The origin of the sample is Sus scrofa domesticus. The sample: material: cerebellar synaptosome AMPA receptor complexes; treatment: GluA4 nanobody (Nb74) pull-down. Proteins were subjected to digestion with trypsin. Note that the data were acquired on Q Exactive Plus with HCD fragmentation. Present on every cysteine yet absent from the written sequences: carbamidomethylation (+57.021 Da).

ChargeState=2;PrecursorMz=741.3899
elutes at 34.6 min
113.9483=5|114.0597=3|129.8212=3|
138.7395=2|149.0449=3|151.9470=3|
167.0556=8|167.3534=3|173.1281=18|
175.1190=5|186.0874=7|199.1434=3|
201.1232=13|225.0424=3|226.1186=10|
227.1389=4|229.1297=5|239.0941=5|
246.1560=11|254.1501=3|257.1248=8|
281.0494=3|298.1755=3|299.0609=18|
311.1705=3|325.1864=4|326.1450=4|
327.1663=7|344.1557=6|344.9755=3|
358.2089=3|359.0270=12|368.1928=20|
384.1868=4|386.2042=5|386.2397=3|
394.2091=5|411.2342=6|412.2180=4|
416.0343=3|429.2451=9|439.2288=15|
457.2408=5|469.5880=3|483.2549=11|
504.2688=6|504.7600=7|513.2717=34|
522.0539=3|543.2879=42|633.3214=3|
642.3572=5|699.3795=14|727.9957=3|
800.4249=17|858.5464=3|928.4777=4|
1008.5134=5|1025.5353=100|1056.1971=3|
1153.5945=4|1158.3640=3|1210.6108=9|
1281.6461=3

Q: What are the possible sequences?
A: SLAGGAPQTGVPAEAR (99%)

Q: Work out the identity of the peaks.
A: 173.13 -> a_2, 175.12 -> y_1, 186.09 -> int(AGG), 201.12 -> b_2, 226.12 -> int(PQ), 229.13 -> y_2-17, 246.16 -> y_2, 254.15 -> b_3-18, 257.12 -> int(AGGA), 311.17 -> b_4-18, 325.19 -> int(GVPA), 327.17 -> int(PQT), 358.21 -> a_5, 368.19 -> b_5-18, 384.19 -> int(PQTG), 386.20 -> b_5, 429.25 -> a_6, 439.23 -> b_6-18, 457.24 -> b_6, 483.25 -> int(PQTGV), 504.27 -> y_10-18^2, 504.76 -> y_10-17^2, 513.27 -> y_10^2, 543.29 -> y_5, 642.36 -> y_6, 699.38 -> y_7, 800.42 -> y_8, 928.48 -> y_9, 1008.51 -> y_10-17, 1025.54 -> y_10, 1153.59 -> y_12, 1210.61 -> y_13, 1281.65 -> y_14

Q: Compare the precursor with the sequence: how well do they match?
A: The calculated m/z is 741.3890, so the error is +1.2 ppm.

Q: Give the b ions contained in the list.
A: b2, b5 and b6.

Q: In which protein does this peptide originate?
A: NADH dehydrogenase [ubiquinone] flavoprotein 3, mitochondrial (NDUFV3, A0A8D0NTX7), residues 197 to 212 (other genes whose proteins hold it: 19).